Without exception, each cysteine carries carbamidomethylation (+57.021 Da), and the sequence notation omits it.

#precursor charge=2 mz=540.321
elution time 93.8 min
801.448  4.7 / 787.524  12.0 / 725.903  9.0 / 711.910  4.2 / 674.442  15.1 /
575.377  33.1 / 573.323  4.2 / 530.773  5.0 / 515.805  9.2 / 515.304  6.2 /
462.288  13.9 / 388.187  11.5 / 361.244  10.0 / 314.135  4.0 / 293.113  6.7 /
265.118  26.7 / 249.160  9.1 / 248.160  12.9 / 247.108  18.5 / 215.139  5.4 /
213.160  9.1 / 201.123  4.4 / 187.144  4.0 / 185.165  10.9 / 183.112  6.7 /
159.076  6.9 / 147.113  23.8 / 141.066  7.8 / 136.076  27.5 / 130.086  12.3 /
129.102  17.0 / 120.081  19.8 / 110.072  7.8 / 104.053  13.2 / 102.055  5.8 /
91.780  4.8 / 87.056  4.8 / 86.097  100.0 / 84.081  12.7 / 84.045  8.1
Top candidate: EYLVLTLTK
Certainty: high
Chemical formula: C51H86N10O15 | Calculated monoisotopic mass: 1078.6274 Da | Bond coverage: 7 of 8 | From protein: Phosphatidylinositol 3,4,5-trisphosphate 3-phosphatase and dual-specificity protein phosphatase PTEN (Pten, O08586) | Protein positions: 314-322 | Order not fixed by the main ion series: E1-Y2
Annotation: 147.113 y1, 248.160 y2, 361.244 y3, 462.288 y4, 575.377 y5, 674.442 y6, 787.524 y7, 293.113 b2, 129.102 y1-H2O, 130.086 y1-NH3, 388.187 b3-H2O, 102.055 a1, 265.118 a2, 185.165 internal LV-CO, 187.144 internal LT-CO, 213.160 internal LV, 215.139 internal LT, 84.045 imm(E-H2O), 84.081 imm(K-NH3), 86.097 imm(L/I), 136.076 imm(Y)

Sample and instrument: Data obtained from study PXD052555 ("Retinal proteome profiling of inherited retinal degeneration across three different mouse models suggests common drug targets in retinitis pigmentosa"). The sample derives from Mus musculus. Conditions of this sample: material: retina; genotype: wild type; health: healthy; time: postnatal day 38; setting: dark rearing to postnatal day 28, then cyclic light rearing for 9 days; sex: female. Digestion was done with trypsin. The peptide ions were fragmented by HCD; the mass spectrometer was Q Exactive.